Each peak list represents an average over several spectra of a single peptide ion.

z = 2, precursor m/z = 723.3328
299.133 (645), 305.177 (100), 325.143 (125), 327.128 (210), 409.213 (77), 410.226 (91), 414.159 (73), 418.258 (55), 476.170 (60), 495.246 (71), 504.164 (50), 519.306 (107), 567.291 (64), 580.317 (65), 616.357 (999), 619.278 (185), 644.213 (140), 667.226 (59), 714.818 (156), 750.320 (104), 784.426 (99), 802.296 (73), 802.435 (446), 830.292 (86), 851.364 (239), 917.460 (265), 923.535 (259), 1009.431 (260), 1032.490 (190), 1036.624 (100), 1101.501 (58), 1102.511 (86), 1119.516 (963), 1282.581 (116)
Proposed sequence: YYSDDWPTLSAK, probability 99%
Modifications: none
Bonds covered: 9 of 11
Order not fixed by the main ion series: S10-K12
Assignments:
299.133 645 a2
305.177 100 y3
325.143 125 ?
327.128 210 b2
409.213 77 ?
410.226 91 ?
414.159 73 b3
418.258 55 y4
476.170 60 ?
495.246 71 ?
504.164 50 int SDDW
519.306 107 y5
567.291 64 ?
580.317 65 ?
616.357 999 y6
619.278 185 ?
644.213 140 b5
667.226 59 ?
714.818 156 precursor-NH3++
750.320 104 ?
784.426 99 y7-H2O
802.296 73 a6
802.435 446 y7
830.292 86 b6
851.364 239 ?
917.460 265 y8
923.535 259 ?
1009.431 260 ?
1032.490 190 y9
1036.624 100 ?
1101.501 58 y10-H2O
1102.511 86 ?
1119.516 963 y10
1282.581 116 y11

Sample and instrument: Source species: Zea mays. MS/MS fragmentation: CID.